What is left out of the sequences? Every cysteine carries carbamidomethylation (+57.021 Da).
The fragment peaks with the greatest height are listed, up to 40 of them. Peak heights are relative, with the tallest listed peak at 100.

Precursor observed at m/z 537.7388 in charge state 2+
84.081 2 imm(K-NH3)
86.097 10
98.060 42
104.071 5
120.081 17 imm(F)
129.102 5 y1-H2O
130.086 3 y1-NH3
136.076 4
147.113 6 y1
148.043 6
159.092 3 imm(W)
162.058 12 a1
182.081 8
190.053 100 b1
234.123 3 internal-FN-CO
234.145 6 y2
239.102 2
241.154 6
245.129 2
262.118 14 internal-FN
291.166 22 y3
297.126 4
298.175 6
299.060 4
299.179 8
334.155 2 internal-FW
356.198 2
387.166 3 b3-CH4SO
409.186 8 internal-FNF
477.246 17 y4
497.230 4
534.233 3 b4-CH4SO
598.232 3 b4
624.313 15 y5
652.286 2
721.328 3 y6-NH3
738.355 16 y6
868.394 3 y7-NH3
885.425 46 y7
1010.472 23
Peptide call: [Acetyl]-M[Oxidation]FNFWGSK (0.99)
Monoisotopic mass: 1073.4641 Da
Bonds covered: 7 of 7
Order not fixed by the main ion series: none

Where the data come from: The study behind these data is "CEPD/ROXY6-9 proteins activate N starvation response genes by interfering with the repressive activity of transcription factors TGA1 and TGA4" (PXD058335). Sample: Arabidopsis thaliana. The sample: strain: Col-0; material: root; treatment: biotin 150 µM, 1 h; extract: streptavidin pull-down of biotinylated proteins. Protease: trypsin. Spectra were acquired on Q Exactive HF. The peak lists were processed by MaxQuant, which moves fragments of known charge to their 1+ m/z.